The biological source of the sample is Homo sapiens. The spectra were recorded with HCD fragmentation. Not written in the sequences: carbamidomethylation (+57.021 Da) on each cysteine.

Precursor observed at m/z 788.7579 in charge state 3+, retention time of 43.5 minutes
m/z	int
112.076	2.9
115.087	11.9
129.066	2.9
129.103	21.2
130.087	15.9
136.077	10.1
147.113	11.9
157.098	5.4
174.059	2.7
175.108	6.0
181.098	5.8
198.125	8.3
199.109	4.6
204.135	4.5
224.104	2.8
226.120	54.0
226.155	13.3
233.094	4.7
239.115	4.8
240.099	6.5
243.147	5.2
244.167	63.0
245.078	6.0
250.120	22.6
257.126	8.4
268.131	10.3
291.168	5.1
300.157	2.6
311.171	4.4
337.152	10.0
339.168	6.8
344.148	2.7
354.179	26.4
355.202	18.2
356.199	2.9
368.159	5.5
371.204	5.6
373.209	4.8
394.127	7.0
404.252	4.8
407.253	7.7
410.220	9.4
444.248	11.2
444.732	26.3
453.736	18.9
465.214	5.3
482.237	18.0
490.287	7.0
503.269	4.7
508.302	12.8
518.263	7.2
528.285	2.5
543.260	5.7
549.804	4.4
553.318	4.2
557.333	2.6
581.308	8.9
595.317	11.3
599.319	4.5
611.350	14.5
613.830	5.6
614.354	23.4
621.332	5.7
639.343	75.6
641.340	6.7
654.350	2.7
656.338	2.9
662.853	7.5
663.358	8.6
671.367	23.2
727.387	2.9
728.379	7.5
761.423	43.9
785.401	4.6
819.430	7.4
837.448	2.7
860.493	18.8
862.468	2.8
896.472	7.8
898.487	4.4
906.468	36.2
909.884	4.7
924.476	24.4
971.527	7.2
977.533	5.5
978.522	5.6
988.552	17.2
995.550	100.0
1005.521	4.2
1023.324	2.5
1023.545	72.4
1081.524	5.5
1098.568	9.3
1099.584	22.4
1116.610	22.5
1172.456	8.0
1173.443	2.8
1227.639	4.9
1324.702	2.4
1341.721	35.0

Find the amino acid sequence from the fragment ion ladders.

Neutral precursor mass: 2363.252 Da, from m/z 788.7579 at charge 3+.

y ions, from the C-terminus, starting at water plus a proton (19.018):
y1 147.113: +128.095 = K
y2 244.167: +97.054 = P
y3 373.209: +129.042 = E
y4 444.248: +71.039 = A
y5 557.333: +113.085 = L/I
y6 614.354: +57.021 = G
y7 761.423: +147.069 = F
y8 860.493: +99.070 = V
y9 988.552: +128.059 = Q
y10 1116.610: +128.058 = Q
y12 1341.721: +225.111 = a gap consistent with P + Q
What remains between the final y ion and the whole peptide (MH+)? 1022.54 = residues not identified by this step

The b-ion series, read from the N-terminus, with a start of 1.007 (one proton):
b ion 407.253: +406.246 = residues not identified by this step
b ion 508.302: +101.049 = T
b ion 639.343: +131.041 = M
b ion 837.448: +198.105 = a gap consistent with P + T
b ion 924.476: +87.028 = S
b ion 1023.545: +99.069 = V

What the steps support is [406.246]TM[198.105]SV[225.111]QQVFGLAEPK; they leave the rest open. Leu and Ile weigh the same, so both are written L.

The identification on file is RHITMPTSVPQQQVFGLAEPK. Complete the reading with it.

RHI accounts for the 406.246 gap (calc. 406.244).
PT accounts for the 198.105 gap (calc. 198.100).
PQ accounts for the 225.111 gap (calc. 225.111).
Whole peptide: calculated 2363.242 Da, measured 2363.252.

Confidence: near certain
Peak assignments: 129.103 is y1-H2O, 130.087 is y1-NH3, 147.113 is y1, 181.098 is internal PT-H2O, 198.125 is internal PQ-CO, 199.109 is internal PT, 226.120 is internal PQ, 226.155 is y2-H2O, 244.167 is y2, 257.126 is internal QQ, 311.171 is b5-H2O++, 354.179 is internal PQQ, 355.202 is y3-H2O, 373.209 is y3, 407.253 is b3, 410.220 is b7-H2O++, 444.248 is y4, 453.736 is b8-H2O++, 482.237 is internal PQQQ, 490.287 is b4-H2O, 503.269 is b9-H2O++, 508.302 is b4, 549.804 is y10-H2O++, 557.333 is y5, 581.308 is internal PQQQV, 611.350 is a5, 613.830 is y11-H2O++, 614.354 is y6, 621.332 is b5-H2O, 639.343 is b5, 662.853 is y12-NH3++, 663.358 is y12-NH3++ isotope, 671.367 is y12++, 728.379 is internal PQQQVF, 761.423 is y7, 819.430 is b7-H2O, 837.448 is b7, 860.493 is y8, 906.468 is b8-H2O, 924.476 is b8, 971.527 is y9-NH3, 988.552 is y9, 995.550 is a9, 1023.545 is b9, 1099.584 is y10-NH3, 1116.610 is y10, 1227.639 is y11-NH3, 1324.702 is y12-NH3, 1341.721 is y12